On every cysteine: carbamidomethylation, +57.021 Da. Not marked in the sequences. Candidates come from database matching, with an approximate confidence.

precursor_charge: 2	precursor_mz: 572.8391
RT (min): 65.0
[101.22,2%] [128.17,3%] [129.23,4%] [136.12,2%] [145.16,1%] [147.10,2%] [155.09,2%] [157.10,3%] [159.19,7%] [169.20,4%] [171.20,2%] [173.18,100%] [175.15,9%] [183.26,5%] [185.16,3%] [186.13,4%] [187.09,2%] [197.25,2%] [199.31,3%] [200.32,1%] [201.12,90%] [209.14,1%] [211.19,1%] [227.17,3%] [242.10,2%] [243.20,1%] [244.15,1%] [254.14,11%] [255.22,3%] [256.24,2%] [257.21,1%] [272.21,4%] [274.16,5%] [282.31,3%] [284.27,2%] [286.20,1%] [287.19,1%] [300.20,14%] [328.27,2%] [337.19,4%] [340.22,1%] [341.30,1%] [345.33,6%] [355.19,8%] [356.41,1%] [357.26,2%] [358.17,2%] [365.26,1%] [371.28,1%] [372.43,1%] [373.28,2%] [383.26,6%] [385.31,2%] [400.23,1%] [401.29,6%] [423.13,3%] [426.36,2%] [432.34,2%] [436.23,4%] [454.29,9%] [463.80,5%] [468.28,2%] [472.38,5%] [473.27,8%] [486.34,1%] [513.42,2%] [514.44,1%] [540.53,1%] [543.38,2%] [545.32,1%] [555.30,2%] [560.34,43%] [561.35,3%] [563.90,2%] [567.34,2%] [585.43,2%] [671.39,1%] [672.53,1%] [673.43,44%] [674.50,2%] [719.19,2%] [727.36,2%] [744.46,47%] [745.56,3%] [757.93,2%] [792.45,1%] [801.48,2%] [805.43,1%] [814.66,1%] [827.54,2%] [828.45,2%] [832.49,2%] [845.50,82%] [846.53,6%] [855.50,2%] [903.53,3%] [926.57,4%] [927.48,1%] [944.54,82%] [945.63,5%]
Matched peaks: y1 (175.15); y2 (274.16); y3 (345.33); y4 (473.27); y5 (560.34); y6 (673.43); y6^2 (337.19); y7 (744.46); y8 (845.50); y9 (944.54); b2 (201.12); b3 (300.20); b4 (401.29); b5 (472.38); y1-H2O (157.10); y9-H2O (926.57); b2-H2O (183.26); b3-H2O (282.31); b4-H2O (383.26); b5-H2O (454.29); a2 (173.18); a3 (272.21); a4 (373.28); prec-H2O^2 (563.90); y5+i (561.35); y6+i (674.50); y7+i (745.56); y8+i (846.53); y9-H2O+i (927.48); y9+i (945.63)
Sequence: TVVTAISQAVR
How sure: uncertain
Not ruled out: TVVTALSQAVR - uncertain

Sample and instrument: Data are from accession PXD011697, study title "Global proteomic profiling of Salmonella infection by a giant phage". The sample is from Salmonella phage SPN3US. Digestion: trypsin. Data acquired on Orbitrap Fusion Lumos. Fragment tolerance: 0.5 m/z.